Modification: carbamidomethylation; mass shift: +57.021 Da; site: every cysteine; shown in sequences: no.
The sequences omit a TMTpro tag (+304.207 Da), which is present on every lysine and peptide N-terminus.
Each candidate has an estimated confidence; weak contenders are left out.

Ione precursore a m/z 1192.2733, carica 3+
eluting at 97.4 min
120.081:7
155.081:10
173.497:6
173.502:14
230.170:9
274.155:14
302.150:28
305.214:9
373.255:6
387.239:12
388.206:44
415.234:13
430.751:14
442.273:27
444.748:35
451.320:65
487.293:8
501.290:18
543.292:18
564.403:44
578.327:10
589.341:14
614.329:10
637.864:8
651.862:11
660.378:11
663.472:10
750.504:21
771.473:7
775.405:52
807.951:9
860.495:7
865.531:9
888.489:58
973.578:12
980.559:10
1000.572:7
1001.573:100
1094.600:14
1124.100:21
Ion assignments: b6 1001.573, y1 451.320, b5 888.489, b4 775.405, y2 564.403, b4²⁺ 388.206, b5²⁺ 444.748, internal PGF 302.150, b1 442.273, y4 750.504, b6²⁺ 501.290, internal PGFLQ 543.292, b2 589.341, y7 1094.600, internal LPGF 415.234, a6 973.578, b3 660.378, b9²⁺ 651.862, internal PG 155.081, internal PGFLQA 614.329, y6 980.559, y3 663.472, b8²⁺ 578.327, y5 865.531, tag ion 305.214, b12²⁺ 807.951, a5 860.495, imm F 120.081
Peptide candidates:
1) HFADLLPGFLQAVNDSCYQNDDSVLK [99%]
Modifications: only the fixed ones
Chemical formula: C147[13C]14H246N36[15N]4O49S
Calculated monoisotopic mass: 3573.8059 Da
Precursor mass error: -2.2 ppm
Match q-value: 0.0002
Observed mass: 3573.798 Da

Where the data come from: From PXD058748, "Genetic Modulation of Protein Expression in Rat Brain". organism=Rattus norvegicus. Experimental condition: material: whole brain. Protease: trypsin. The measurements used Orbitrap Fusion as the mass spectrometer and HCD for fragmentation.